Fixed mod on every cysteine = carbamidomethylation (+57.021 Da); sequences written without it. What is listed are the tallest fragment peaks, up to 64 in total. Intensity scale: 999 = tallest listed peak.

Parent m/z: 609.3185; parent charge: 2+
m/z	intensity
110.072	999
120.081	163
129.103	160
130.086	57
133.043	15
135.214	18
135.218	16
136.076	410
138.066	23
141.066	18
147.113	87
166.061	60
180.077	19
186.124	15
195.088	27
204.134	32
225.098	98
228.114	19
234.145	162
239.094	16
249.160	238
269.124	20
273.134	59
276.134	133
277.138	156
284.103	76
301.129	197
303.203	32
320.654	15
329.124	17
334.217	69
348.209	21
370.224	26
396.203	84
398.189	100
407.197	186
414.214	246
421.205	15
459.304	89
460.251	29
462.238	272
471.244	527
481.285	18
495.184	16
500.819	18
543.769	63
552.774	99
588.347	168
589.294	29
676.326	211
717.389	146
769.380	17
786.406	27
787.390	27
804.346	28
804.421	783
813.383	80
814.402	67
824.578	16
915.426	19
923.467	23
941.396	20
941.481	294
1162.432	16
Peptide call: IYHSEERVGK
Chance of being right: 0.99
Close rivals: none
Modifications: none | Formula: C53H84N16O17 | Calculated monoisotopic mass: 1216.6200 Da | Precursor mass error: +2.0 ppm | Bonds covered: 9 of 9 | Protein match: Secretogranin-1 (Chgb, P16014) | Order not fixed by the main ion series: none
Fragment ions:
| m/z | ion |
|---|---|
| 110.072 | H immonium |
| 129.103 | y_1-H2O |
| 130.086 | y_1-NH3 |
| 136.076 | Y immonium |
| 147.113 | y_1 |
| 186.124 | y_2-H2O |
| 204.134 | y_2 |
| 225.098 | int HS |
| 249.160 | a_2 |
| 273.134 | int YH-CO |
| 301.129 | int YH |
| 303.203 | y_3 |
| 396.203 | b_3-H2O |
| 414.214 | b_3 |
| 459.304 | y_4 |
| 462.238 | y_8-H2O^2+ |
| 471.244 | y_8^2+ |
| 543.769 | y_9-H2O^2+ |
| 552.774 | y_9^2+ |
| 588.347 | y_5 |
| 717.389 | y_6 |
| 786.406 | y_7-H2O |
| 787.390 | y_7-NH3 |
| 804.421 | y_7 |
| 915.426 | b_7 |
| 923.467 | y_8-H2O |
| 941.481 | y_8 |

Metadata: The sample originates from Mus musculus. Sample conditions: fraction: SAX fraction pH 11. Digest: trypsin. Fragmented using HCD.